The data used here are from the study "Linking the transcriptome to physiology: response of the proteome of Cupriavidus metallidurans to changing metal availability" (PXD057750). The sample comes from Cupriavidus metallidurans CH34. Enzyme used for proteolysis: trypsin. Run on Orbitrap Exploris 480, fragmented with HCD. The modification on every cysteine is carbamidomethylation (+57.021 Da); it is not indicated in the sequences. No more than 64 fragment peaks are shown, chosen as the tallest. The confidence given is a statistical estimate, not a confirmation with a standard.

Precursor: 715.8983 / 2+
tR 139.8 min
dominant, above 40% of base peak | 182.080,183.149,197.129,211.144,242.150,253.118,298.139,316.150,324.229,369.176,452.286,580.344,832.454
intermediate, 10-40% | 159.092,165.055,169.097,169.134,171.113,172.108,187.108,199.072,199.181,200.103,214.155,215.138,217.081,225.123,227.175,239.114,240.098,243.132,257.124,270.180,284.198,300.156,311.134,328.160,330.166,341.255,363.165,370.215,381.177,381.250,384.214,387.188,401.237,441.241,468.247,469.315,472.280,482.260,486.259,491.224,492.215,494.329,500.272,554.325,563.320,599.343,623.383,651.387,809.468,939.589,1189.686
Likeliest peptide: VSEIGLPLLQQAY (confidence 0.99)
Formula: C66H107N15O20
Calculated mass: 1429.7817 Da
Mass error: +0.3 ppm
Intensity explained: 46%
Backbone bonds with an ion: 8 of 12
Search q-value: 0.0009
Species: Cupriavidus metallidurans
Observed mass: 1429.782 Da
Cleavage: one end was not made by the enzyme
Order taken from the database: V1-S2, I4-G5, P7-L8, L9-Q10
Peak assignments:
169.097: b2-H2O+
182.080: y1+
187.108: b2+
253.118: y2+
284.198: internal IGL
298.139: b3-H2O+
300.156: internal EIG
316.150: b3+
324.229: internal LPL
328.160: internal QQA
330.166: internal SEI
363.165: y3-H2O+
381.177: y3+
381.250: internal IGLP
387.188: internal SEIG
452.286: internal PLLQ
468.247: b5-H2O+
486.259: b5+
491.224: y4-H2O+
492.215: y4-NH3+
580.344: internal PLLQQ
599.343: b6+
809.468: b8+
832.454: y7+